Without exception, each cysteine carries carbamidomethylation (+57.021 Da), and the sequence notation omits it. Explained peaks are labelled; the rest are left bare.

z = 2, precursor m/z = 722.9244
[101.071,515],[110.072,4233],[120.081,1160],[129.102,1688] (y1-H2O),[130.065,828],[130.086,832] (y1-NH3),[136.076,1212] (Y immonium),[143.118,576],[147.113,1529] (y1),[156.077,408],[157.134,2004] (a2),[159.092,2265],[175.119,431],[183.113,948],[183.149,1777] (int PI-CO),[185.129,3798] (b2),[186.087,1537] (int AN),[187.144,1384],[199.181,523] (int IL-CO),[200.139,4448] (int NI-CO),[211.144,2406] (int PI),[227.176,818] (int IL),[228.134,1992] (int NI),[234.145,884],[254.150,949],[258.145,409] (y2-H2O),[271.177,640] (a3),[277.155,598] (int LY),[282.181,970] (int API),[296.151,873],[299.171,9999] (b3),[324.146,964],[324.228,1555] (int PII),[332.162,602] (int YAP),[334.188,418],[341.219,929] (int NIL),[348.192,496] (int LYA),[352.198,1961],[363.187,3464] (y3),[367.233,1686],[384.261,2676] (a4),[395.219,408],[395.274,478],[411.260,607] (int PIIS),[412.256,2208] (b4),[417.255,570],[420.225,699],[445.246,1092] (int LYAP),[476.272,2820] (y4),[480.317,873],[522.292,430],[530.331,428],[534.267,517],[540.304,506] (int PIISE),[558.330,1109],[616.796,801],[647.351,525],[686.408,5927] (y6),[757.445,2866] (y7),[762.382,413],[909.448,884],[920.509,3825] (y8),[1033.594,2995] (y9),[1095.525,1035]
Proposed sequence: LANILYAPIISEK (prob. 99%)
Explained intensity: 70%
Measured neutral mass: 1443.834 Da
Probable co-eluting peptide: TIHWFDLNWSK/2 at m/z 723.86, with y2 234.145; b3 352.198; y3 420.225; y4 534.267; y5 647.351; y6 762.382; y7 909.448; y8 1095.525

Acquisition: The sample comes from Methylomonas sp. Conditions of this sample: strain: DH-1; material: cells; medium: nitrate mineral salts medium with 20% methane. The peptides result from digestion with trypsin. Data were collected with HCD fragmentation on Q Exactive Plus.